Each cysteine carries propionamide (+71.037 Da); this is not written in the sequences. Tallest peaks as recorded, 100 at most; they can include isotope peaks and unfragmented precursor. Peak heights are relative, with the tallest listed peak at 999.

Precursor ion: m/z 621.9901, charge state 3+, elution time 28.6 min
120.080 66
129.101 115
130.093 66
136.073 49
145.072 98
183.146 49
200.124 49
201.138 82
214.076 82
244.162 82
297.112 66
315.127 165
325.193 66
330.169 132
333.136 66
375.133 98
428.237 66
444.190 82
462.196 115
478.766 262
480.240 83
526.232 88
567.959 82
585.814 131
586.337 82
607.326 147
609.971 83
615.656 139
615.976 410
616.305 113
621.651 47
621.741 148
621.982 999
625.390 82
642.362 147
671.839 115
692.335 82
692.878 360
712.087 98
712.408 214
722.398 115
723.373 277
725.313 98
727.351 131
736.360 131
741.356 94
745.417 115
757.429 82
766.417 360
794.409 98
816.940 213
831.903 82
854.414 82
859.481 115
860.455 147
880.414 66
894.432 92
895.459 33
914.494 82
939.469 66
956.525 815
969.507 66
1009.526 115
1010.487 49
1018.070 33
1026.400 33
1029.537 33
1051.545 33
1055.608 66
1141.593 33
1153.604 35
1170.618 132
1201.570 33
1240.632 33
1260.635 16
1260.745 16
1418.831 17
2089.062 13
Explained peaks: y(2) +PK 244.16, y(6) 625.39, y(7) +S 712.41, y(8) +F 859.48, y(9) +P 956.53, y(9)^2 478.77, y(10) +V 1055.61, y(11) +D 1170.62, y(11)^2 585.81, y(12)^2 +I 642.36, y(13)^2 +T 692.88, y(14)^2 +F 766.42, y(15)^2 +T 816.94, y(16)^2 +S 860.46, b(4) 333.14, y(1)-18 129.10, y(11)-17 1153.60, b(4)-18 315.13, b(5)-18 462.20, prec-18^3 615.98, immonium F 120.08, prec-18^3+i 616.31
Leading candidate: SGSTFTIDVPFSGRPAPK (prob. 99%)
PTMs: none; Elemental formula: C84H130N22O26; Theoretical neutral mass: 1862.9527 Da; Intensity explained: 44%; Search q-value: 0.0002

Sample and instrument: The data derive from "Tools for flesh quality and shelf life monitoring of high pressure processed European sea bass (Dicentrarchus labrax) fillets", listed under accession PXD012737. The sample comes from Dicentrarchus labrax. Myofibrillar (Tris/DTT/SDS) or sarcoplasmic (Tris) muscle extracts, acrylamide alkylation, short-GeLC in-gel trypsin digestion, C18 cleanup; nanoLC ChromXP C18 45 min gradient, TripleTOF 5600, IDA library of pooled mixture then SWATH per pool. Conditions of this sample: run type: pooled QC. The proteins were cleaved with trypsin. Acquisition instrument: TripleTOF 5600.